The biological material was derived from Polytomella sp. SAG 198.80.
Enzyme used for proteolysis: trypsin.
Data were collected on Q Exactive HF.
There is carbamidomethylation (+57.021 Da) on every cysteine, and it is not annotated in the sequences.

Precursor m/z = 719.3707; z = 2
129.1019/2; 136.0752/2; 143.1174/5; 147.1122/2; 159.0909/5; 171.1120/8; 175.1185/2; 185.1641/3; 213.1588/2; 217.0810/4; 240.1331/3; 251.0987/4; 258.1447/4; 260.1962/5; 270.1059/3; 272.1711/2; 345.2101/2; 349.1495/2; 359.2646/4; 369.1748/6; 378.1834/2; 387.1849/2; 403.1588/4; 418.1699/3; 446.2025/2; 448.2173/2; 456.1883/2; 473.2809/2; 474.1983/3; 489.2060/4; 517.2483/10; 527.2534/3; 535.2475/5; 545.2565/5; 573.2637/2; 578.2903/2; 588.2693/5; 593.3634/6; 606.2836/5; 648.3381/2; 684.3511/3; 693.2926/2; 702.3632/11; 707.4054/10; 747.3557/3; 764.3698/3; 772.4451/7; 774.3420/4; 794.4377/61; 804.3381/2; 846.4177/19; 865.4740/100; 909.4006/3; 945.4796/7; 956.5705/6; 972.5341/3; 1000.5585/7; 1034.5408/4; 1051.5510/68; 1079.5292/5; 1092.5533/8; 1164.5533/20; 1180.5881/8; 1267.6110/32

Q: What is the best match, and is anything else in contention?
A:
  VASEWASNSFVIK, probability 99%

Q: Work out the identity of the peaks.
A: 865.4740 (y8), 1051.5510 (y9), 794.4377 (y7), 707.4054 (y6), 1180.5881 (y10), 171.1120 (b2), 369.1748 (b4-H2O), 593.3634 (y5), 159.0909 (imm W), 260.1962 (y2), 143.1174 (a2), 403.1588 (internal-SEW), 359.2646 (y3), 258.1447 (b3), 217.0810 (internal-SE), 474.1983 (internal-ASEW), 240.1331 (b3-H2O), 185.1641 (internal-VI-CO), 387.1849 (b4), 147.1122 (y1), 213.1588 (internal-VI), 573.2637 (b5), 448.2173 (internal-NSFV), 349.1495 (internal-NSF), 129.1019 (y1-H2O)

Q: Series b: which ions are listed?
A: b2, b3, b4 and b5.

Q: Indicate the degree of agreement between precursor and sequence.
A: The calculated m/z is 719.3723, so the error is -2.2 ppm.